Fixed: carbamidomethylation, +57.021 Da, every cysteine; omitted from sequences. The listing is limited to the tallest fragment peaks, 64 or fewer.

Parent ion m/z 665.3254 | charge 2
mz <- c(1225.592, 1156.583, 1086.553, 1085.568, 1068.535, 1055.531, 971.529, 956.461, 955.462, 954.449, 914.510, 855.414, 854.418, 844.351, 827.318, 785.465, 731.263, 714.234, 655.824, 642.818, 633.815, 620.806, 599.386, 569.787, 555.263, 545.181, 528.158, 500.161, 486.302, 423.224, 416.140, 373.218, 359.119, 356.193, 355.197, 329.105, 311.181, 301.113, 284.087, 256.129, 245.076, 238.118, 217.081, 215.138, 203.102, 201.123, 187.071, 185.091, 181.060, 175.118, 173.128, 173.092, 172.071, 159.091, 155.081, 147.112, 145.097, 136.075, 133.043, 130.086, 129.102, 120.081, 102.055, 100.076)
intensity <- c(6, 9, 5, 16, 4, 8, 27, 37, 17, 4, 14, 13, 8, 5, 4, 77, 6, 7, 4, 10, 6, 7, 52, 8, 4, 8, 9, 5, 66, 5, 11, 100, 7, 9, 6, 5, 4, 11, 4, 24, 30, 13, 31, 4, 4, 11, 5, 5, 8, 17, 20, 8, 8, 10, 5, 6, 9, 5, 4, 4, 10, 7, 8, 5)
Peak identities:
y1+ +R	175.118
y3+ +PT	373.218
y4+ +L	486.302
y5+ +I	599.386
y6+ +W	785.465
y7+ +E	914.510
y8+ +G	971.529
y9+ +N	1085.568
b2+ +DE	245.076
b3+ +N	359.119
b4+ +G	416.140
b5+ +E	545.181
b6+ +W	731.263
b7+ +I	844.351
y3-NH3+	356.193
y9-NH3+	1068.535
b5-NH3+	528.158
b6-NH3+	714.234
b7-NH3+	827.318
a2+	217.081
internal-NG	172.071
internal-GE	187.071
internal-ENG	301.113
imm(E)	102.055
imm(W)	159.091
Sequence: DENGEWILPTR (confidence 99%)
Chemical formula: C58H88N16O20 | Calculated mass: 1328.6361 Da | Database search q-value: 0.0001

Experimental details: The sample analysed here came from Marchantia polymorpha. Conditions of this sample: run type: fraction series; material: thallus with rhizoids; pooled conditions: Tak-1, Tak-2, Mpfer-1, Mpmri-1; extract: strong cation exchange fractionation; fraction: SCX fraction 5. Enzyme: trypsin. Instrument: Q Exactive Plus (fragmentation by HCD).